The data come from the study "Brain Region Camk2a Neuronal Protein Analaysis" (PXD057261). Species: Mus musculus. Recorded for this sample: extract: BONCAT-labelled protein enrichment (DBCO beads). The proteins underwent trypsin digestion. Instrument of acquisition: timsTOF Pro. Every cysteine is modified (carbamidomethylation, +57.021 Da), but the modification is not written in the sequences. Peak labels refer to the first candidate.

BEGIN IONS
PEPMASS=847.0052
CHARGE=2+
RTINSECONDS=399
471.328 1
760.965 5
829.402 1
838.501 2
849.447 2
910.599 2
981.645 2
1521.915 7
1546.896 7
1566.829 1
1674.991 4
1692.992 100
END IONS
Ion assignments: 471.33: y4+, 760.97: y15++, 910.60: y8+, 981.65: y9+, 1546.90: b16+, 1692.99: precursor+
Rank 1: ATPAADGKAPLTKPVKK - very likely, 90%
Mods: none
Elemental formula: C76H133N21O22
Monoisotopic mass: 1691.9934 Da
Precursor error: +1.4 ppm
Bonds covered: 5 of 16
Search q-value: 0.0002
Neutral mass: 1691.996 Da
Stretches of unproven order: A1-T2, P3-K8, P10-K13, P14-K16